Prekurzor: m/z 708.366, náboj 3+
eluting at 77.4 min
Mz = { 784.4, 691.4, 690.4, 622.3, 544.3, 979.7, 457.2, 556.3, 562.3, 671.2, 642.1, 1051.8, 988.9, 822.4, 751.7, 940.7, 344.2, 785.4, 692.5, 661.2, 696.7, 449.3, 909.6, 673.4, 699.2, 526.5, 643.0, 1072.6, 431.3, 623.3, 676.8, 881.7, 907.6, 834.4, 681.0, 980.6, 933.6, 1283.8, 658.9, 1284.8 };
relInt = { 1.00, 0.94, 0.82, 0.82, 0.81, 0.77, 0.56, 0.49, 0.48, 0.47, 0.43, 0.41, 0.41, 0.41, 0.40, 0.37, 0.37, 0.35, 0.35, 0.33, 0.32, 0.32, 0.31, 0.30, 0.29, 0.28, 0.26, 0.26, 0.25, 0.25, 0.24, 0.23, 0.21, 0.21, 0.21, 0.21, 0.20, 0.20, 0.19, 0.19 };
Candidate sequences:
1. DVEIVDLPGIYSLSPYTLE (prob. 0.99)
PTMs: none | Theoretical neutral mass: 2122.0722 Da | Precursor neutral mass: 2122.076 Da | Cleavage: one end was not made by the enzyme
Peaks accounted for: 622.3 is y5; 822.4 is y7; 909.6 is y8; 1072.6 is y9; 344.2 is b3; 457.2 is b4; 556.3 is b5; 671.2 is b6; 784.4 is b7; 1051.8 is b10; 526.5 is b10++; 751.7 is b14++; 881.7 is b16++; 988.9 is b18++; 1283.8 is b12-H2O; 979.7 is b18-H2O++; 623.3 is y5 iso1; 785.4 is b7 iso1; 1284.8 is b12-H2O iso1

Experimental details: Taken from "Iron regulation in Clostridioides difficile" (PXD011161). The specimen is from Clostridioides difficile 050-P50-2011. Peptides were produced with trypsin as the protease. Setup: LTQ Orbitrap Elite, CID. Expect fragment mass errors of up to 0.5 m/z.